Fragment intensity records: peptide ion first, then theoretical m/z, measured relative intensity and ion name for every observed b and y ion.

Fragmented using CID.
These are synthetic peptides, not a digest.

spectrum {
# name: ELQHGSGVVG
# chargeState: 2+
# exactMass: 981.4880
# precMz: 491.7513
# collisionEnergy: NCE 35
| Peak m/z | int | ion |
| ---: | ---: | ---: |
| 175.108 | 0.180 | y2 |
| 404.701 | 0.170 | b8++ |
| 454.235 | 1.000 | b9++ |
| 612.310 | 0.020 | y7 |
| 652.305 | 0.020 | b6 |
| 709.326 | 0.010 | b7 |
| 740.369 | 0.020 | y8 |
| 808.395 | 0.530 | b8 |
}

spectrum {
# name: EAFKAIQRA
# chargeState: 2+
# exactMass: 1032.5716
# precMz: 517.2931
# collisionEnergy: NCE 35
| Peak m/z | int | ion |
| ---: | ---: | ---: |
| 201.087 | 0.080 | b2 |
| 246.156 | 0.060 | y2 |
| 330.689 | 0.040 | b6++ |
| 343.719 | 0.110 | y6++ |
| 348.155 | 0.080 | b3 |
| 374.215 | 0.210 | y3 |
| 417.253 | 0.370 | y7++ |
| 452.772 | 0.290 | y8++ |
| 472.769 | 0.550 | b8++ |
| 476.250 | 0.050 | b4 |
| 487.299 | 0.540 | y4 |
| 547.287 | 0.050 | b5 |
| 558.336 | 1.000 | y5 |
| 660.372 | 0.090 | b6 |
| 686.431 | 0.210 | y6 |
| 788.430 | 0.020 | b7 |
| 833.499 | 0.060 | y7 |
}

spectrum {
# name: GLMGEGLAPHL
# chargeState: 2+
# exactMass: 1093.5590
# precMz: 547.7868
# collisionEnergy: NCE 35
| Peak m/z | int | ion |
| ---: | ---: | ---: |
| 171.113 | 0.010 | b2 |
| 269.161 | 0.210 | y2 |
| 302.153 | 0.050 | b3 |
| 359.175 | 0.030 | b4 |
| 366.214 | 0.460 | y3 |
| 397.214 | 0.010 | y8++ |
| 437.251 | 1.000 | y4 |
| 462.734 | 0.650 | y9++ |
| 482.239 | 0.320 | b10++ |
| 488.217 | 0.190 | b5 |
| 519.276 | 0.020 | y10++ |
| 607.356 | 0.430 | y6 |
| 658.323 | 0.570 | b7 |
| 729.360 | 0.260 | b8 |
| 736.399 | 0.100 | y7 |
| 793.420 | 0.380 | y8 |
| 924.461 | 0.110 | y9 |
| 963.472 | 0.040 | b10 |
}

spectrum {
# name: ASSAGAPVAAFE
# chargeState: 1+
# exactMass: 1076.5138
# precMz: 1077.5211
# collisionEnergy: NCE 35
| Peak m/z | int | ion |
| ---: | ---: | ---: |
| 437.203 | 0.010 | y4 |
| 445.204 | 0.020 | b6 |
| 536.271 | 0.040 | y5 |
| 542.257 | 0.020 | b7 |
| 633.324 | 1.000 | y6 |
| 641.325 | 0.120 | b8 |
| 704.361 | 0.090 | y7 |
| 712.362 | 0.250 | b9 |
| 761.383 | 0.140 | y8 |
| 783.400 | 0.460 | b10 |
| 832.420 | 0.140 | y9 |
| 919.452 | 0.240 | y10 |
| 930.468 | 0.490 | b11 |
| 1006.484 | 0.040 | y11 |
}

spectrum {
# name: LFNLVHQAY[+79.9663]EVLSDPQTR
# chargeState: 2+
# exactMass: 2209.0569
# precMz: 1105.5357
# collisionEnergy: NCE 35
| Peak m/z | int | ion |
| ---: | ---: | ---: |
| 488.287 | 0.040 | b4 |
| 501.278 | 1.000 | y4 |
| 583.773 | 0.010 | b9++ |
| 587.355 | 0.030 | b5 |
| 616.305 | 0.060 | y5 |
| 644.284 | 0.010 | y10++ |
| 697.829 | 0.030 | b11++ |
| 703.337 | 0.130 | y6 |
| 724.414 | 0.100 | b6 |
| 743.832 | 0.020 | y12++ |
| 754.371 | 0.020 | b12++ |
| 812.362 | 0.080 | y13++ |
| 816.421 | 0.160 | y7 |
| 852.473 | 0.130 | b7 |
| 855.400 | 0.020 | b14++ |
| 861.896 | 0.060 | y14++ |
| 903.927 | 0.040 | b15++ |
| 915.489 | 0.090 | y8 |
| 918.438 | 0.050 | y15++ |
| 923.510 | 0.120 | b8 |
| 967.956 | 0.040 | b16++ |
| 975.459 | 0.100 | y16++ |
| 1018.480 | 0.050 | b17++ |
| 1044.532 | 0.130 | y9 |
| 1048.994 | 0.070 | y17++ |
| 1166.539 | 0.090 | b9 |
| 1287.562 | 0.090 | y10 |
| 1295.582 | 0.080 | b10 |
| 1358.599 | 0.150 | y11 |
| 1394.650 | 0.170 | b11 |
| 1507.734 | 0.220 | b12 |
| 1594.766 | 0.040 | b13 |
| 1623.716 | 0.260 | y13 |
| 1709.793 | 0.710 | b14 |
| 1722.785 | 0.020 | y14 |
}